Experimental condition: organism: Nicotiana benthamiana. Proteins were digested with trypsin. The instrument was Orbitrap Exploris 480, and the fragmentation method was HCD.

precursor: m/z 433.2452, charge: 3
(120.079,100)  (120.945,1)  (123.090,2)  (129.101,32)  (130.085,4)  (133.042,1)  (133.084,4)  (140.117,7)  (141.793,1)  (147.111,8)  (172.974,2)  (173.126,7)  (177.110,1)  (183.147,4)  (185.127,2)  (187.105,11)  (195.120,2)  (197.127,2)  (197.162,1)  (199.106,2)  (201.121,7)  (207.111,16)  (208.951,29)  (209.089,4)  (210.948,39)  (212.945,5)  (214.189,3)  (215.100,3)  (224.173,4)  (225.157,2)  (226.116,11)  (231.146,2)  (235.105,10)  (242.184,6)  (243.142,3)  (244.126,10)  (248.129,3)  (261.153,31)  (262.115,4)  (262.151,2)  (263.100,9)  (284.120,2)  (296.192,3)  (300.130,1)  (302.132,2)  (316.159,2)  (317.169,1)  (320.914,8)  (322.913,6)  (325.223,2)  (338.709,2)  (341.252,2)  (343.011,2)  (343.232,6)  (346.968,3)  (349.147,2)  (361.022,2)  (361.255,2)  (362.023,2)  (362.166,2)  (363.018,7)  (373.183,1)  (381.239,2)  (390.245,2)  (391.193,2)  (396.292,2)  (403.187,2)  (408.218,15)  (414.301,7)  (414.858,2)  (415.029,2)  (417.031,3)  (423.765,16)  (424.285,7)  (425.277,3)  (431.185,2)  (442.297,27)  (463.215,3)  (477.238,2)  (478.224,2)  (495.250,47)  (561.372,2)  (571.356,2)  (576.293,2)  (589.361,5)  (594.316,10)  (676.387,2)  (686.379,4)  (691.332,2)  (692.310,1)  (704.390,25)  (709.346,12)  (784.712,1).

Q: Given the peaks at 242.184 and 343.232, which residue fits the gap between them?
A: Spacing 101.048 -> threonine (T), residue mass 101.048.

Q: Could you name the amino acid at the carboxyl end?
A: That is lysine (K).

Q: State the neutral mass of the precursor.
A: 1296.714 Da, calculated as (m/z − 1.00728) × 3.

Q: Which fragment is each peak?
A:
120.079: immonium F
495.250: y4
129.101: y1-H2O
261.153: y2
442.297: b4
704.390: b6
207.111: int SF-CO
408.218: y3
709.346: y6
187.105: int VS
244.126: y2-NH3
594.316: y5
235.105: int SF
263.100: int FD
147.111: y1
414.301: a4
173.126: int TV-CO
424.285: b4-H2O
201.121: int TV
242.184: b2
343.232: b3
589.361: b5
262.115: int FN
686.379: b6-H2O
130.085: y1-NH3
224.173: b2-H2O
463.215: int TVFD
214.189: a2
215.100: int DV
248.129: y4^2+
243.142: y2-H2O
477.238: y4-H2O
561.372: a5
225.157: b2-NH3
302.132: int DVS
349.147: int SFN
478.224: y4-NH3
391.193: y3-NH3
284.120: int DVS-H2O
362.166: int VFD
691.332: y6-H2O
325.223: b3-H2O
571.356: b5-H2O

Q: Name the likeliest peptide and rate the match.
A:
- KLTVFDVSFNK 0.99

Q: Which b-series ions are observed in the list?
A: b2, b3, b4, b5 and b6.

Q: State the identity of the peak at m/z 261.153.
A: The peak at m/z 261.153 is assigned to y2, which represents the last 2 residues (NK), charge 1+.